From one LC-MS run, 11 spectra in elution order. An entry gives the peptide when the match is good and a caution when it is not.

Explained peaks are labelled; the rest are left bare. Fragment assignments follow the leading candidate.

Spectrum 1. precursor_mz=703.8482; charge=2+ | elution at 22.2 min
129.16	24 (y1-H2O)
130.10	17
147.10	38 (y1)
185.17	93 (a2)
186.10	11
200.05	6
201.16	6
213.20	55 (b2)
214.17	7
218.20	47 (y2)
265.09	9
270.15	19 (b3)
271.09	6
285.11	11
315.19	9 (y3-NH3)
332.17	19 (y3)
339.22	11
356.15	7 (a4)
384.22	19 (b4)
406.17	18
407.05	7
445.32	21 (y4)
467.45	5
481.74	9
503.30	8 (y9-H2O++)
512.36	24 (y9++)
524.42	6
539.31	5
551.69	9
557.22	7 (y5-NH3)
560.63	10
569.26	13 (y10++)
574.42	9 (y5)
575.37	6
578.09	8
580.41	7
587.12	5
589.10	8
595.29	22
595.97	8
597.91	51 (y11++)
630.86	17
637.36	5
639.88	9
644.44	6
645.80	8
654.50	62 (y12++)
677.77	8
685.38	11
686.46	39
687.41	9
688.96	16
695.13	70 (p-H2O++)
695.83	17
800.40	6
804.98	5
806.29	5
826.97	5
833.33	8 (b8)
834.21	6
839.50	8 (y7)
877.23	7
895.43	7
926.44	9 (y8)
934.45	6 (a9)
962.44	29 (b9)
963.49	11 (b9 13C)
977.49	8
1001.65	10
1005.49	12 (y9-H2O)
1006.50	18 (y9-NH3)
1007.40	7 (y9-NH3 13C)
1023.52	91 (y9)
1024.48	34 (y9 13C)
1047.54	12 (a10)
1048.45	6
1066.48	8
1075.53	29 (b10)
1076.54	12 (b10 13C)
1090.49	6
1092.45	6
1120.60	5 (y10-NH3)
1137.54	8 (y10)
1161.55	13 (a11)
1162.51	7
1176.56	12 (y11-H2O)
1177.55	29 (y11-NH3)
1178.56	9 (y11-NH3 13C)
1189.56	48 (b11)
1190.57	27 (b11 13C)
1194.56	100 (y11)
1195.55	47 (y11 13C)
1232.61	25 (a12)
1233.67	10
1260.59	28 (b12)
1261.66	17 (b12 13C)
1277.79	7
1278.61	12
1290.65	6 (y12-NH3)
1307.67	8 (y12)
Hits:
- VLGNPSNEELNAK with a sodium ion in place of a proton (+21.982 Da) (unlocalised), probability 0.90
From protein: Myosin light chain 1/3, skeletal muscle isoform (MYL1, P05976)
Measured neutral mass: 1405.682 Da

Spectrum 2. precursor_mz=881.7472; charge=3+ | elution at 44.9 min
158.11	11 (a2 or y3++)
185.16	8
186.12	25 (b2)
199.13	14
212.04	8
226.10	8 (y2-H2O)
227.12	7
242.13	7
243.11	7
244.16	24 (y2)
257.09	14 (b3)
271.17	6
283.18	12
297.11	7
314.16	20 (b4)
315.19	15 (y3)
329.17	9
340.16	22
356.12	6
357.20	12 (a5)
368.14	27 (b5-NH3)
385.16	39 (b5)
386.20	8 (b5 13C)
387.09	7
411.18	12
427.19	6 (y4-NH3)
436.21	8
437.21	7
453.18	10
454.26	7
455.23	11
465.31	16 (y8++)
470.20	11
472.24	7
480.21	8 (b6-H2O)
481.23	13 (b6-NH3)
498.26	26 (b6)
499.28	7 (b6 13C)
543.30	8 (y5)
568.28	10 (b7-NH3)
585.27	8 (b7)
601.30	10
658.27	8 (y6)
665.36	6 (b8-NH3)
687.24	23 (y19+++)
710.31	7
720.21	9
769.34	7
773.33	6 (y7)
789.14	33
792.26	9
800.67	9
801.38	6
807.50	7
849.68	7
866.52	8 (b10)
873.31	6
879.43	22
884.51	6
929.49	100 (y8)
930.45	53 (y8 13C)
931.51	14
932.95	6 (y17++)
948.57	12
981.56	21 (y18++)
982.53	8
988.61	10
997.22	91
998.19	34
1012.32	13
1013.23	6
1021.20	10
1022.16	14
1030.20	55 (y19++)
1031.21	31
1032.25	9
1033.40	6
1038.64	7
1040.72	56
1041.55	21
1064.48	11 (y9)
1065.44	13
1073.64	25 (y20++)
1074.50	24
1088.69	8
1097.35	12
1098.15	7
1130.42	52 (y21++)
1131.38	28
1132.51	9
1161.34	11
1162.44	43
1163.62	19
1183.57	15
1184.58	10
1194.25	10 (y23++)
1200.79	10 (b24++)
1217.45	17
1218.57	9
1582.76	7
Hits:
- NAAGAISPPSEPSDAITC[+31.9898]RDDVEAPK, probability 0.35
- other, probability 0.65
Measured neutral mass: 2642.220 Da

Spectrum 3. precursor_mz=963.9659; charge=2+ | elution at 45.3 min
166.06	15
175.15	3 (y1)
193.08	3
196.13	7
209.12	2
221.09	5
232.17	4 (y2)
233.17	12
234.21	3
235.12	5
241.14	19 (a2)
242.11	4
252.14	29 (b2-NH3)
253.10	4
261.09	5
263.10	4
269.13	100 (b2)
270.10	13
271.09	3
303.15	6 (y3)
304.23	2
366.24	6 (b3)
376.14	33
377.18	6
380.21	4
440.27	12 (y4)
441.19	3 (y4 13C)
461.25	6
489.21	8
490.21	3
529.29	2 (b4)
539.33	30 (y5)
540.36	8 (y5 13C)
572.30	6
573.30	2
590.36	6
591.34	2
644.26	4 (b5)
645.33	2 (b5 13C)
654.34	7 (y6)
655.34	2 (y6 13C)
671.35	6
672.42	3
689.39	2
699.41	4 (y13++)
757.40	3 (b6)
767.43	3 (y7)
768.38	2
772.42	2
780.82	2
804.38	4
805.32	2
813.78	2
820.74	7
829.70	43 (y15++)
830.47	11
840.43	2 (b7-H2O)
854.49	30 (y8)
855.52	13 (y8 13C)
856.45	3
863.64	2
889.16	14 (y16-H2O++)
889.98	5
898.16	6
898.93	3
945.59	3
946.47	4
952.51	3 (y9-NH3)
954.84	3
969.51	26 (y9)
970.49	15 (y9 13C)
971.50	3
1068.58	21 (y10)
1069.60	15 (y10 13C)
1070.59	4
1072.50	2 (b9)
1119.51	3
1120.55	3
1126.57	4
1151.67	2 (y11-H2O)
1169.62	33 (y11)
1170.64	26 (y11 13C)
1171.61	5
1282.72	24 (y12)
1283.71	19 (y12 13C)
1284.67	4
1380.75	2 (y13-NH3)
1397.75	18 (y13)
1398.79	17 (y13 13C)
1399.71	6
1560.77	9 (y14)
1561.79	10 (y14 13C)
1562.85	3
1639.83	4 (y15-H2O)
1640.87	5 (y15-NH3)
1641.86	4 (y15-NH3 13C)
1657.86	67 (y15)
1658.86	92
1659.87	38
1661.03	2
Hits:
- MHPYDLTVDSLDVHAGR with an M+1 precursor, probability 0.99
Formula: C83H128N24O27S
From protein: AMP deaminase 1 (AMPD1, P23109)
Measured neutral mass: 1925.917 Da (M+1 peak)

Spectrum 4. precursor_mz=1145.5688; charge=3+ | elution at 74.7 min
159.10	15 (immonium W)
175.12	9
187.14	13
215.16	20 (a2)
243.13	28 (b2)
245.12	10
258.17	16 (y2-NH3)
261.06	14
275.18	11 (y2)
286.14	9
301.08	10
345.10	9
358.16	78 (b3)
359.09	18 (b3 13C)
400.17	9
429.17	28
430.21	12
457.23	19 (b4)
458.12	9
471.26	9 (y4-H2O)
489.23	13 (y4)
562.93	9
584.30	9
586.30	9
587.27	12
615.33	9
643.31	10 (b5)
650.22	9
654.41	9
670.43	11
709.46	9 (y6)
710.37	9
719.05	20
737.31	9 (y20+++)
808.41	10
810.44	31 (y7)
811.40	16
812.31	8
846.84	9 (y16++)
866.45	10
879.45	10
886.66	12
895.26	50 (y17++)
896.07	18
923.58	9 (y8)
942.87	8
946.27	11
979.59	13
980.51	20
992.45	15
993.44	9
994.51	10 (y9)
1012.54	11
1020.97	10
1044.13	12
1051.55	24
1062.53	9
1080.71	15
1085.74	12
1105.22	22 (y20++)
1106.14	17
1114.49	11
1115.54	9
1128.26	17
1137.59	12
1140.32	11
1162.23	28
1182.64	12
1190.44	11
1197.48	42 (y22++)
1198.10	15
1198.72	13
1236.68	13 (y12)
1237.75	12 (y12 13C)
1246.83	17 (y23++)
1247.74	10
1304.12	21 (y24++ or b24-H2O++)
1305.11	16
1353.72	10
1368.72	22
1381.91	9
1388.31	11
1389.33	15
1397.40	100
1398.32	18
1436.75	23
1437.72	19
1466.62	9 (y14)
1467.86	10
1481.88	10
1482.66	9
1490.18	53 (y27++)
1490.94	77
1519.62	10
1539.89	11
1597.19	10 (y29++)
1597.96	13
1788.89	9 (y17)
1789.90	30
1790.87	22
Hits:
- IEDVWGENVALTW(diox)TPPKDDGNAAITGYTIQK, probability 0.85
- other, probability 0.15
Formula: C153H232N38O52
Precursor mass error: +4.9 ppm
From protein: Myosin-binding protein C, slow-type (MYBPC1, Q00872)
Measured neutral mass: 3433.685 Da

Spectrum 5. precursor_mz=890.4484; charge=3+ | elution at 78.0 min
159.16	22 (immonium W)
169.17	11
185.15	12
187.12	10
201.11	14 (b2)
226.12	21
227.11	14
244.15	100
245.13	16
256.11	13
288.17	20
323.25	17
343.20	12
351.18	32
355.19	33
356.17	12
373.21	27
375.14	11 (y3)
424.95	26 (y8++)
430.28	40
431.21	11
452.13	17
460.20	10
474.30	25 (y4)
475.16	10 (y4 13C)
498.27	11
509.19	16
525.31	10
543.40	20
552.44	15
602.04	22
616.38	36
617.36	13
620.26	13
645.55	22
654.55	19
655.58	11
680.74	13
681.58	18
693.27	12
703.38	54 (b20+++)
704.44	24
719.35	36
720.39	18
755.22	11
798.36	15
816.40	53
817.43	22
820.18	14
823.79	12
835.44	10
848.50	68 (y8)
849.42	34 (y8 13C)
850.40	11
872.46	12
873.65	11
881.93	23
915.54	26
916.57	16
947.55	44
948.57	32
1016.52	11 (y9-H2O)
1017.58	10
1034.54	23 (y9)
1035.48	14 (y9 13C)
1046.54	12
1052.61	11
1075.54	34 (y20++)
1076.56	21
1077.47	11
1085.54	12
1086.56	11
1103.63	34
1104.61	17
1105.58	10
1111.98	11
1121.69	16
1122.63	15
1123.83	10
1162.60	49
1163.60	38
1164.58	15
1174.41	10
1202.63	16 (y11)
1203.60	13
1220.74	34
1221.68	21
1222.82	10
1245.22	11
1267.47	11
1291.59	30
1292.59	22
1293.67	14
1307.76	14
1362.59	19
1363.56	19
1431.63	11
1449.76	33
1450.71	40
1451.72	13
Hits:
- AEMDAAIASCKRAFPAWADTSVLSR with an M+2 precursor, probability 0.55
- other, probability 0.45
Measured neutral mass: 2668.323 Da (M+2 peak)

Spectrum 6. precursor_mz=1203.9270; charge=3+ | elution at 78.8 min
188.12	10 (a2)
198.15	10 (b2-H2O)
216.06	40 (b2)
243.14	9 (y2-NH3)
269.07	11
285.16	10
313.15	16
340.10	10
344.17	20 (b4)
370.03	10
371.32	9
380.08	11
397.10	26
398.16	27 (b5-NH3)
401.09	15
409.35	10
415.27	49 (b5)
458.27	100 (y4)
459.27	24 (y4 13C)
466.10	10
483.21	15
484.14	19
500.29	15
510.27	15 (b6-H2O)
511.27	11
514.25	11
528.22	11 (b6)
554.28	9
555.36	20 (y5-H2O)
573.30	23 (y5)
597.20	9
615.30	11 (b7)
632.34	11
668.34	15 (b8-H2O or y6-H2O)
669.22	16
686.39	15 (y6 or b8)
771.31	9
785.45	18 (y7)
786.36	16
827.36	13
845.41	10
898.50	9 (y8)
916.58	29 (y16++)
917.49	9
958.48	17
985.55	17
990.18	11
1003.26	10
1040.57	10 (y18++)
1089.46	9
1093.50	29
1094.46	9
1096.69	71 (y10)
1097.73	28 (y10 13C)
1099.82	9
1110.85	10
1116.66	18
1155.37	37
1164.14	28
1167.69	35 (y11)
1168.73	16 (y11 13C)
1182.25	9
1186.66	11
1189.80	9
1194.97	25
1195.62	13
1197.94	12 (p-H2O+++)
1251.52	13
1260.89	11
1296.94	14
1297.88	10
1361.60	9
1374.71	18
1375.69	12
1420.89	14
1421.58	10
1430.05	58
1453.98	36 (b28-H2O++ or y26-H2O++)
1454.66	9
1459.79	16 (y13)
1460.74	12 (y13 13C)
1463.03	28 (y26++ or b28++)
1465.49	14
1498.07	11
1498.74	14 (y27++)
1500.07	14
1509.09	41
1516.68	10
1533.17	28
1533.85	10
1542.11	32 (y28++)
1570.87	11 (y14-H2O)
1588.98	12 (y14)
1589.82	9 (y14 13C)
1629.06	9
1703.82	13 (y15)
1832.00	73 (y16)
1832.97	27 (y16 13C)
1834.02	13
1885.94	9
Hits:
- NTAGAISAPSESTETIIC[+31.9898]KDEYEAPTIVLDPTIK, probability 0.35
- other, probability 0.65
Measured neutral mass: 3608.759 Da

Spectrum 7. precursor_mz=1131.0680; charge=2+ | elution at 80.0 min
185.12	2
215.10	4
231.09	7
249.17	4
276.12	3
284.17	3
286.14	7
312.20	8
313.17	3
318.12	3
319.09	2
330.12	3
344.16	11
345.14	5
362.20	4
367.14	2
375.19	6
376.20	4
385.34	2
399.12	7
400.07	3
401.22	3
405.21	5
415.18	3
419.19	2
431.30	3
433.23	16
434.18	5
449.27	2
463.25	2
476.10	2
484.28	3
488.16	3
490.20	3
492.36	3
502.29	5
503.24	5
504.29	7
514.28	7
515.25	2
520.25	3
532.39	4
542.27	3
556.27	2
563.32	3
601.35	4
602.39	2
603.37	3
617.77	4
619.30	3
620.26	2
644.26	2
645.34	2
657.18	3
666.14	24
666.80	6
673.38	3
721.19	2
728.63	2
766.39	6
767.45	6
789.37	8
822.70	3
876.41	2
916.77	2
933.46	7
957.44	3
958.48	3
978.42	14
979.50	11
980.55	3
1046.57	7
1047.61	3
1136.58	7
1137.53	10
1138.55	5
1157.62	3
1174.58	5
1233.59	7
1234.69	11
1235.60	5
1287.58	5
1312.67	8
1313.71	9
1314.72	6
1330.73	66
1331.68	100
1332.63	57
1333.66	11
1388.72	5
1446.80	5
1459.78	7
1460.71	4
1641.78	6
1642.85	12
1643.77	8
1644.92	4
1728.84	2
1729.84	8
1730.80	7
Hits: unknown
Measured neutral mass: 2260.121 Da

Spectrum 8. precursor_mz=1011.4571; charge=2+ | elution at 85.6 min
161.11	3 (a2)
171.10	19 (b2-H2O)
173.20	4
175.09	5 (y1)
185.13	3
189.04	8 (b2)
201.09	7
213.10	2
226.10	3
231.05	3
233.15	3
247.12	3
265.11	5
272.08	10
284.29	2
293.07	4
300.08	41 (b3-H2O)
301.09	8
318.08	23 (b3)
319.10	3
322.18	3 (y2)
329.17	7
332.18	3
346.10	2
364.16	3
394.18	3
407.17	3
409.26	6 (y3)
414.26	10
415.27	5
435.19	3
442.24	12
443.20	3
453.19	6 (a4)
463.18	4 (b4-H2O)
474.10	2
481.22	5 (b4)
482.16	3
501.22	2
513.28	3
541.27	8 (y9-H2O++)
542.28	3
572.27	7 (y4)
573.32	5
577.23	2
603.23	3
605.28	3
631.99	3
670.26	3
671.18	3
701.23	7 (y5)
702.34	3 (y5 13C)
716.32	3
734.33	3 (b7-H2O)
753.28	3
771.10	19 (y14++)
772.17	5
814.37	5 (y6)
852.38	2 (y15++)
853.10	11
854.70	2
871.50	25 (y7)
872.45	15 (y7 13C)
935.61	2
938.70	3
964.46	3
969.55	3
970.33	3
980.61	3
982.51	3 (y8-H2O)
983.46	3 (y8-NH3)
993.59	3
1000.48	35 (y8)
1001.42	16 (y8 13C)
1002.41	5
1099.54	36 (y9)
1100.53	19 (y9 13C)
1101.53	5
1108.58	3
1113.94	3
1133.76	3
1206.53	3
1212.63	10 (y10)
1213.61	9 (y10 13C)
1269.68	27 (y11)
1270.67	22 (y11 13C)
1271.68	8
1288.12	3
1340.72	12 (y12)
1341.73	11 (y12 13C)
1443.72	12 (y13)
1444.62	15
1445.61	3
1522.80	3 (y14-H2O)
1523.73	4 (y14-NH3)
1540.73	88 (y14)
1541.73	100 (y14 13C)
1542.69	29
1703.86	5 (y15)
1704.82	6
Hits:
- STEYPCAGLVEGLEYSFR with an M+1 precursor, probability 0.35
- other, probability 0.65
Measured neutral mass: 2020.900 Da (M+1 peak)

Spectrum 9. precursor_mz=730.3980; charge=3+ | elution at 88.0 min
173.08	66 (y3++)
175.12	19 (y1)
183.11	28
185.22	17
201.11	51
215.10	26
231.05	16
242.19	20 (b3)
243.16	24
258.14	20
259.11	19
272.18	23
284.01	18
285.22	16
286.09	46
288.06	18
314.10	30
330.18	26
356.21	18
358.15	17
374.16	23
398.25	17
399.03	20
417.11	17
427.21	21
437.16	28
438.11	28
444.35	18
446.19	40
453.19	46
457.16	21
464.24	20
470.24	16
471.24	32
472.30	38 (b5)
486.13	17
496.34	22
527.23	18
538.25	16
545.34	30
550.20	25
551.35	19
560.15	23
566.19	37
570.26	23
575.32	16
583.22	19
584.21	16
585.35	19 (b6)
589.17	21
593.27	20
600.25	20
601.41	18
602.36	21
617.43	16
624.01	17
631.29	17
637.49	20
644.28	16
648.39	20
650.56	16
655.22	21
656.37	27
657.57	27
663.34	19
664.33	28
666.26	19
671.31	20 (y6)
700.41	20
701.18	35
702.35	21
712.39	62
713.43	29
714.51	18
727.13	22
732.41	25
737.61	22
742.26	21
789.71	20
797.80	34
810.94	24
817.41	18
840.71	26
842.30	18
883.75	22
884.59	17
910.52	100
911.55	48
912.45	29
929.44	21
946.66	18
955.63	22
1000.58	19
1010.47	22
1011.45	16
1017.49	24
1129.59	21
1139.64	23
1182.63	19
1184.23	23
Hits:
- AAVETLGVPCFLGGMARGLLGR with an M+1 precursor, probability 0.35
- other, probability 0.65
Measured neutral mass: 2188.172 Da (M+1 peak)

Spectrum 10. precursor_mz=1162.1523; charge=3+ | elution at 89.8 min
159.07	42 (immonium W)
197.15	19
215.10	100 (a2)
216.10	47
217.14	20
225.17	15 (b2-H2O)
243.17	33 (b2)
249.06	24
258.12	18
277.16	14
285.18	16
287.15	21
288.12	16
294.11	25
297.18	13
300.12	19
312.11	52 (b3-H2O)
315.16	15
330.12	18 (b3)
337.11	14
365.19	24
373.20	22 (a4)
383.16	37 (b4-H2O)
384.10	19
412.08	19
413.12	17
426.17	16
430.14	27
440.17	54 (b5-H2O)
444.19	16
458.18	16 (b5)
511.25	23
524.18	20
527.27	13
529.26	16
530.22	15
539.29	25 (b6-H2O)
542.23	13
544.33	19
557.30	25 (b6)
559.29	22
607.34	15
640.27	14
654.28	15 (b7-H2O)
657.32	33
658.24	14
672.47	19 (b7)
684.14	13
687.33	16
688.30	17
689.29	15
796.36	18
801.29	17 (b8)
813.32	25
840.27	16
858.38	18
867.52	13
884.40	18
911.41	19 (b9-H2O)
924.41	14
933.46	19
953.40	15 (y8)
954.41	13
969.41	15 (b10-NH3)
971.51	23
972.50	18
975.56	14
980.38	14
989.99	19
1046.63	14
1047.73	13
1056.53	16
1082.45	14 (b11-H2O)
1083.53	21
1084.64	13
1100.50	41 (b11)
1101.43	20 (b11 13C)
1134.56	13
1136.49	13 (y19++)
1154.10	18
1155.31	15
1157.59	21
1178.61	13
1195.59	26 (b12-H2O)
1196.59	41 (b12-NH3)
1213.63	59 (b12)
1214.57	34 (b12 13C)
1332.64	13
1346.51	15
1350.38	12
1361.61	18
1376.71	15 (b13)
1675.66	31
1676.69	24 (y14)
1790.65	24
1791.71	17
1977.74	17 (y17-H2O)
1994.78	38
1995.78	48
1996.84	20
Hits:
- EISAGVDEQGNIYLGFDCQEM[+15.9949]TDASQ[-17.0265]FTWCK, probability 0.30
- other, probability 0.70
Measured neutral mass: 3483.435 Da

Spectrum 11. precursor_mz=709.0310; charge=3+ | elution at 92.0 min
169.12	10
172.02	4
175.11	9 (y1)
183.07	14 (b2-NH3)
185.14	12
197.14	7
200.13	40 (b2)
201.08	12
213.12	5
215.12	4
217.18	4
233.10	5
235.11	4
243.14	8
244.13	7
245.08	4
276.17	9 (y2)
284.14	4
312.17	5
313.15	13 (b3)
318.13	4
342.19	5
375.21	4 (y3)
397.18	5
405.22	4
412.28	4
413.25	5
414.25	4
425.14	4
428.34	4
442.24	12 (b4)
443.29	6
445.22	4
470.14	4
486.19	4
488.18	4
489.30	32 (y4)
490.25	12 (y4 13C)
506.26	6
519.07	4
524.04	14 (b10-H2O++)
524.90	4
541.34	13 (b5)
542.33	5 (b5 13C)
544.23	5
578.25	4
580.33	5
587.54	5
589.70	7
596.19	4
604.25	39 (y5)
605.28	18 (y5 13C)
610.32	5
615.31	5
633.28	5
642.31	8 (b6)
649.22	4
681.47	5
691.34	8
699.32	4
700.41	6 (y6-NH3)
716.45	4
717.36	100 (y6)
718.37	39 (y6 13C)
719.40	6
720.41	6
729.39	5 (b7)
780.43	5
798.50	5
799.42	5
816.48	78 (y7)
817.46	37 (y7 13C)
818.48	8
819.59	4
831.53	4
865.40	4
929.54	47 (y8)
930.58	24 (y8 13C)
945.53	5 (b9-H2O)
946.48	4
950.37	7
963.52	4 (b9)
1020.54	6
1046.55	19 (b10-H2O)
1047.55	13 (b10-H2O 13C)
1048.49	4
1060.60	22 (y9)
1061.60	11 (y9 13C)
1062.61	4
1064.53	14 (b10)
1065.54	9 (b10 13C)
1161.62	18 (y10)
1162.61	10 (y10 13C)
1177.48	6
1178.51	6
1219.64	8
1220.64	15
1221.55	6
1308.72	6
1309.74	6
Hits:
- AQIEVTSSFTMLVIDNVTR with an M+1 precursor, probability 0.40
- AQIEVTSSFTMLVIDN(deam)VTR, probability 0.25
- other, probability 0.35
The extra dalton could be deamidation or an isotope peak.
Measured neutral mass: 2124.071 Da (M+1 peak)

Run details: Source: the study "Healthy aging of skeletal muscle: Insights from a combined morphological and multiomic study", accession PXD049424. The biological source of the sample is Homo sapiens. Label-free proteomic profiling of healthy human skeletal muscle biopsies from two groups, to describe molecular differences in muscle under physiological conditions. The proteomes of the two groups were compared as part of a combined morphological, transcriptomic and proteomic study. Experimental condition: material: skeletal muscle biopsy; clinical group: healthy (no neuromuscular disorder); extract: whole tissue protein lysate, tryptic digest. The proteins underwent trypsin digestion. The measurements used Orbitrap Fusion Lumos as the mass spectrometer and HCD for fragmentation. Expect fragment mass errors of up to 0.5 m/z.